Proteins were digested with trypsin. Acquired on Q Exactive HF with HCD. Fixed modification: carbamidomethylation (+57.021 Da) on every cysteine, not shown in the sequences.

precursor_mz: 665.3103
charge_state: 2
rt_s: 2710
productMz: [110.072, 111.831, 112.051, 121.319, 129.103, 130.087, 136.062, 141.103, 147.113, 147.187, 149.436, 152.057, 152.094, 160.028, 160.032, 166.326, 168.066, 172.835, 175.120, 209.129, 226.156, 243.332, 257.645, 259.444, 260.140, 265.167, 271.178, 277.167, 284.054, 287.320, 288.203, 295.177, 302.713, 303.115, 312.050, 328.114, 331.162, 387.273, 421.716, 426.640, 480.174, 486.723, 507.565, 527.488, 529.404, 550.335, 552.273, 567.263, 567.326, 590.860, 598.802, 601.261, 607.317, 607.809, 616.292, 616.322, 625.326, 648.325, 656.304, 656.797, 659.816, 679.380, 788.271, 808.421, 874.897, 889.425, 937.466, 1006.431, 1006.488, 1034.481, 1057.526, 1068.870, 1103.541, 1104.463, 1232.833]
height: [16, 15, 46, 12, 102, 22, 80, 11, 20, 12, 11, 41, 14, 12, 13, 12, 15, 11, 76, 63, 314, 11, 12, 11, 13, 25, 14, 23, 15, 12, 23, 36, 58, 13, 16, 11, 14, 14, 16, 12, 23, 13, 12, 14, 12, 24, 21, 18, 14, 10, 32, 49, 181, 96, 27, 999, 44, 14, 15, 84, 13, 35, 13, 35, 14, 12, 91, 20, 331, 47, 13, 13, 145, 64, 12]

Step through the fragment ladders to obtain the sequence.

With m/z 665.3103 and charge 2+, the precursor has a neutral mass of 1328.606 Da.

y ions, from the C-terminus, starting at water plus a proton (19.018):
y1 175.120: +156.102 = R
y2 288.203: +113.083 = L/I
y3 387.273: +99.070 = V
y4 550.335: +163.062 = Y
y5 679.380: +129.045 = E
y6 808.421: +129.041 = E
y7 937.466: +129.045 = E
y8 1104.463: +166.997 = S(+79.97)
Subtracting the last y ion from MH+: 225.15 = tentatively K + P, order unknown

Partial sequence: {225.15}S[Phospho]EEEYVLR. I and L are not distinguished.

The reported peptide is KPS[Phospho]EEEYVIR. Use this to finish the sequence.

225.15 Da is KP, whose residues add up to 225.148.
The whole peptide comes to 1328.601 Da, against 1328.606 measured.

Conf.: 0.99
Labelled peaks: 616.32 p-H3PO4²⁺ | 1006.49 y8-H3PO4 | 226.16 b2 | 1103.54 y9-H3PO4 | 937.47 y7 | 656.80 p-NH3²⁺ | 175.12 y1 | 1104.46 y8 | 209.13 b2-NH3 | 601.26 y9²⁺ | 295.18 b3-H3PO4 | 808.42 y6 | 679.38 y5 | 550.34 y4 | 288.20 y2 | 552.27 y9-H3PO4²⁺ | 656.30 p-H2O²⁺ | 271.18 y2-NH3 | 387.27 y3 | 1057.53 b9-H3PO4